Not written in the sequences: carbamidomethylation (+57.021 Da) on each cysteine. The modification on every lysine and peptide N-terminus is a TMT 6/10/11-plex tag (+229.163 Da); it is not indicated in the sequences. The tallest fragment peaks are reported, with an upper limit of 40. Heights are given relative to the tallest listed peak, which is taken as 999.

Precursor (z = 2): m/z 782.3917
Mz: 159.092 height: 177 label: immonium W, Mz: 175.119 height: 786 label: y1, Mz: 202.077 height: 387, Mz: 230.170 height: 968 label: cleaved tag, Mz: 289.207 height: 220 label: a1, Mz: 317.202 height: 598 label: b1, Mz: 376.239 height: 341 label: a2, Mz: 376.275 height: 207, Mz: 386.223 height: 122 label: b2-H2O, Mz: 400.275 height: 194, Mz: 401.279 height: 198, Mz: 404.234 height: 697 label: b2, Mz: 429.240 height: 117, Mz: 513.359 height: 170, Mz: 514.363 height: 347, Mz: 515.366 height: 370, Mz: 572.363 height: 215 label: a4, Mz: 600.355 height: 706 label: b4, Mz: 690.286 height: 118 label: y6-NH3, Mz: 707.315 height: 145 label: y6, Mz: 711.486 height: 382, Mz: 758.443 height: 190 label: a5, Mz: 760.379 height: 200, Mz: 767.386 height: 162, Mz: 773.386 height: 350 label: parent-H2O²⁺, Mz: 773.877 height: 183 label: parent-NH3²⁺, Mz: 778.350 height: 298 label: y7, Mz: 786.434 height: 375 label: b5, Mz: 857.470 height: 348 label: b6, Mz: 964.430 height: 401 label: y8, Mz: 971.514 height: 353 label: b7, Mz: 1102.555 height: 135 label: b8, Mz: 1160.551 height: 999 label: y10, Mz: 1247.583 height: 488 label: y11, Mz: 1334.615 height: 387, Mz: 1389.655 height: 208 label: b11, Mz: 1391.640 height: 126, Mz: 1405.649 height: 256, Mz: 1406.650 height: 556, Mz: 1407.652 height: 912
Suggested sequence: SSPVWANMGTER
Estimated confidence: confident, 99%
Formula: C64[13C]4H107N18[15N]O21S
Theoretical neutral mass: 1562.7714 Da
Bonds covered: 8 of 11
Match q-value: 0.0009
Source protein: Ribonucleoside-diphosphate reductase subunit alpha (EU348_05175, A0A411DJS0)
Location: 66-77
Neutral mass: 1562.769 Da
Order not shown by the fragments: P3-V4, G9-E11

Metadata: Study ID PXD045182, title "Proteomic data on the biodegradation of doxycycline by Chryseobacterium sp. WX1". The biological material was derived from Chryseobacterium sp. P567. A doxycycline-degrading bacterium, Chryseobacterium sp. WX1, was studied to understand the molecular basis of doxycycline degradation. Cells were grown in triplicate in degradation medium with or without doxycycline (50 mg/L) for 24 h, and proteomes were compared by TMT-labelled quantitative proteomics, with the pooled TMT sample fractionated into 14 runs. The sample: strain: WX1; material: cells; time: 24 h; medium: doxycycline degradation medium. Enzyme: trypsin. Spectra from Orbitrap Exploris 480, fragmentation method HCD.